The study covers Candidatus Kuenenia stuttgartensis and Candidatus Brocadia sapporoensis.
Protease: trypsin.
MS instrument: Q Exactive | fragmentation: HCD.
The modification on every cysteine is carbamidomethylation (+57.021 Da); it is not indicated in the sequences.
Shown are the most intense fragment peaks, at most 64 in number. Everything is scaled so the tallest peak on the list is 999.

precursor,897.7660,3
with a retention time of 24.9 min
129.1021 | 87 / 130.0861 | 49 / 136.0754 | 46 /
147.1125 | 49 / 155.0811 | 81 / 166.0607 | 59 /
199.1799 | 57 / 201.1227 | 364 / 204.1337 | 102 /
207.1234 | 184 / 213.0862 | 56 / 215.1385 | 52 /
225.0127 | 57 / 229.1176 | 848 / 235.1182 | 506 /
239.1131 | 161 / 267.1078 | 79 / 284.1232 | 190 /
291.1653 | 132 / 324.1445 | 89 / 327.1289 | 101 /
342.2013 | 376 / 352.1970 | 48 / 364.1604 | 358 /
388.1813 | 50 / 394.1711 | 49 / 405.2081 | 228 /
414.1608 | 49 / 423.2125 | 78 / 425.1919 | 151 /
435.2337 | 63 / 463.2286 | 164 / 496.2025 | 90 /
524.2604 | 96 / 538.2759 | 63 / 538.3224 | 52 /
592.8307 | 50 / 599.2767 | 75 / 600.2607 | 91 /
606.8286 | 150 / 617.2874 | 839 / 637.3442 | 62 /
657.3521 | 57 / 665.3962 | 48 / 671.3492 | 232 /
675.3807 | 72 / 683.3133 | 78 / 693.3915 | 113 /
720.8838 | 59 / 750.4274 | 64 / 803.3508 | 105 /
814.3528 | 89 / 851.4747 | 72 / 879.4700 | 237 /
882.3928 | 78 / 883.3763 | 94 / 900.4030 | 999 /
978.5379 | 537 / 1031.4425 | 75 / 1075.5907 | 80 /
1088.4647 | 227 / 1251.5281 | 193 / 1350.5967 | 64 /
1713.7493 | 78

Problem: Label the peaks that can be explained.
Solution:
| m/z | ion |
|---|---|
| 900.40 | y9 |
| 229.12 | b2 |
| 617.29 | y6 |
| 978.54 | b8 |
| 235.12 | int. PH |
| 342.20 | b3 |
| 201.12 | a2 |
| 364.16 | int. PHE |
| 879.47 | b7 |
| 671.35 | b11²⁺ |
| 405.21 | y4 |
| 1088.46 | y11 |
| 1251.53 | y12 |
| 284.12 | int. PGE |
| 207.12 | int. PH-CO |
| 463.23 | int. VPHE |
| 239.11 | int. TH |
| 425.19 | int. THW |
| 606.83 | b10²⁺ |
| 291.17 | y3 |
| 693.39 | b6 |
| 803.35 | y8 |
| 204.13 | y2 |
| 327.13 | int. PDN |
| 524.26 | int. THWV |
| 883.38 | y9-NH3 |
| 600.26 | y6-NH3 |
| 496.20 | int. PGEPD |
| 324.14 | int. HW |
| 129.10 | y1-H2O |
| 155.08 | int. PG |
| 1075.59 | b9 |
| 267.11 | int. HE |
| 423.21 | int. HWV |
| 882.39 | y9-H2O |
| 1713.75 | y16 |
| 683.31 | int. PHEVYG |
| 599.28 | y6-H2O |
| 1031.44 | y10 |
| 675.38 | b6-H2O |
| 851.47 | a7 |
| 1350.60 | y13 |
| 538.28 | int. ITHW |
| 720.88 | b12²⁺ |
| 213.09 | int. PD |
| 538.32 | b5-H2O |
| 215.14 | int. IT |
| 388.18 | y4-NH3 |
| 130.09 | y1-NH3 |
| 147.11 | y1 |
| 414.16 | int. PDNS |
| 352.20 | int. ITH |
| 665.40 | a6 |
| 136.08 | immonium Y |

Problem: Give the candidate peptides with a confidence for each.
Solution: VEIITHWVPHEVYGMPGEPDNSGK (0.99)